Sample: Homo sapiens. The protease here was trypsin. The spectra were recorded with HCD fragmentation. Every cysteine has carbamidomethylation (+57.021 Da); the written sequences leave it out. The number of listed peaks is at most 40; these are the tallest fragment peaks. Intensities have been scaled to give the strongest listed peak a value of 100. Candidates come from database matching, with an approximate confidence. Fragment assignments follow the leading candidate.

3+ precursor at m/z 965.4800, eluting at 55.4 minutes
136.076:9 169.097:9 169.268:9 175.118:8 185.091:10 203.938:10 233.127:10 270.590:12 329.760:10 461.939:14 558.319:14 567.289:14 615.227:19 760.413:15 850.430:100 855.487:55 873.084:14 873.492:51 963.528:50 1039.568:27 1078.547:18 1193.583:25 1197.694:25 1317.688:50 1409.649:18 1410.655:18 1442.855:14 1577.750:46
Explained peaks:
175.118 y1 +R
567.289 y5
850.430 y8 +PSV
963.528 y9 +I
1078.547 y10 +D
1193.583 y11 +N(deam)
1409.649 y13 +SE
1577.750 y15 +PA
558.319 b5
760.413 b7 +TT
873.492 b8 +I
1317.688 b12
855.487 b8-H2O
1039.568 b10-H2O
169.097 int PA
185.091 int PS
615.227 int PASEN(deam)D
136.076 Imm-Y
1410.655 y13 isotope
Peptide call: HGHLLTTIPSPYPASEN(deam)DIPSVAFSSR
Chance of being right: 90%
Modified residues: deamidation on N17; Calculated mass: 2893.4246 Da; Mass error: -2.2 ppm; Bonds covered: 11 of 26; Taxon: Homo sapiens; Neutral mass: 2893.418 Da; Stretches of unproven order: H1-L5, P9-Y12, P13-A14, S15-E16, P20-V22, A23-S26